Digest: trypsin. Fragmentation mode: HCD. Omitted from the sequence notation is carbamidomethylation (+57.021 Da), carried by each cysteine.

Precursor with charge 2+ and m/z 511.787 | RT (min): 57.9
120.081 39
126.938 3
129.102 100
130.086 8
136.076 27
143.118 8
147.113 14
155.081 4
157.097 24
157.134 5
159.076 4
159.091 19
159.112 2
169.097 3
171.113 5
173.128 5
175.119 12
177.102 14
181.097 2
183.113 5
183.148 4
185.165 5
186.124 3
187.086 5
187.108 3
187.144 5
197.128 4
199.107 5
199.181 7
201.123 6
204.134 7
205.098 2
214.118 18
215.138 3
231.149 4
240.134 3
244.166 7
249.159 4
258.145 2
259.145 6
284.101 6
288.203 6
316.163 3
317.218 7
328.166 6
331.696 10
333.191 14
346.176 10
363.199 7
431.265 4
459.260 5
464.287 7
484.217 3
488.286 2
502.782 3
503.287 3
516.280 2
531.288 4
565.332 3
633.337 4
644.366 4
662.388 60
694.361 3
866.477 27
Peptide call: GVGFPTFLGK, possible, 50%; else GVGFPTFIGK, possible, 50%
Identified fragments (top candidate):
| m/z | ion |
|---|---|
| 147.113 | y1 |
| 204.134 | y2 |
| 317.218 | y3 |
| 464.287 | y4 |
| 565.332 | y5 |
| 662.388 | y6 |
| 331.696 | y6^2 |
| 866.477 | y8 |
| 157.097 | b2 |
| 214.118 | b3 |
| 130.086 | y1-NH3 |
| 187.108 | y2-NH3 |
| 129.102 | a2 |
| 186.124 | a3 |
| 502.782 | prec-H2O^2 |
| 143.118 | internal LG-CO |
| 171.113 | internal LG |
| 177.102 | internal GF-CO |
| 181.097 | internal PT-H2O |
| 199.107 | internal PT |
| 205.098 | internal GF |
| 328.166 | internal FPT-H2O |
| 346.176 | internal FPT |
| 459.260 | internal PTFL |
| 516.280 | internal PTFLG |
| 120.081 | imm F |
| 503.287 | prec-H2O^2 13C |